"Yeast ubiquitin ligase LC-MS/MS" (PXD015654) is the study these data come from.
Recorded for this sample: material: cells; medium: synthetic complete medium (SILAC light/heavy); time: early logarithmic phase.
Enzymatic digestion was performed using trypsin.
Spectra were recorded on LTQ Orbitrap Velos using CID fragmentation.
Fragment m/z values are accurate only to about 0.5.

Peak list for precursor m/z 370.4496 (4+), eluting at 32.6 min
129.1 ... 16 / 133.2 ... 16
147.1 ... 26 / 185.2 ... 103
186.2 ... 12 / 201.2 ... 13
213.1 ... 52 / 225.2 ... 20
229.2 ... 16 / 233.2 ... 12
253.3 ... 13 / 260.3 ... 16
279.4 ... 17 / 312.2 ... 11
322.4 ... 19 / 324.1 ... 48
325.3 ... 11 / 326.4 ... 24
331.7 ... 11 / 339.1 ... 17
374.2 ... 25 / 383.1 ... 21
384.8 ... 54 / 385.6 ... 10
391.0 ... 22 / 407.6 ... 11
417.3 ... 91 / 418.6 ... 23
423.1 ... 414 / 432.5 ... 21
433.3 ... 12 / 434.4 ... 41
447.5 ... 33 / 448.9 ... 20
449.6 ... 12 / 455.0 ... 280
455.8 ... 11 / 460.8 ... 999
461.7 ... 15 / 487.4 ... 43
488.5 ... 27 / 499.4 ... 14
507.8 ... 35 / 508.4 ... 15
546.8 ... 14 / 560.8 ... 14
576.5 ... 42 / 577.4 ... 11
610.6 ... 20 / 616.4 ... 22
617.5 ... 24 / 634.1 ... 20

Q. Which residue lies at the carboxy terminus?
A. K = lysine.

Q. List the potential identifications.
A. VLDHFNHEINIK
Estimated confidence: confident, 99%

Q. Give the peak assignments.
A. y1 (147.1) | a2 (185.2) | b2 (213.1) | y3 (374.2) | y10-NH3³⁺ or y10-H2O³⁺ (417.3) | y10³⁺ or b7-H2O²⁺ (423.1) | b7²⁺ (432.5) | y7²⁺ (434.4) | y11-H2O³⁺ or y11-NH3³⁺ (455.0) | y11³⁺ (460.8) | y4 (487.4) | y8²⁺ (507.8) | y9²⁺ (576.5) | y5 (616.4)

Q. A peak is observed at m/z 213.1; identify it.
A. m/z 213.1 is labelled b2, which refers to the first 2 residues (VL), charge 1+.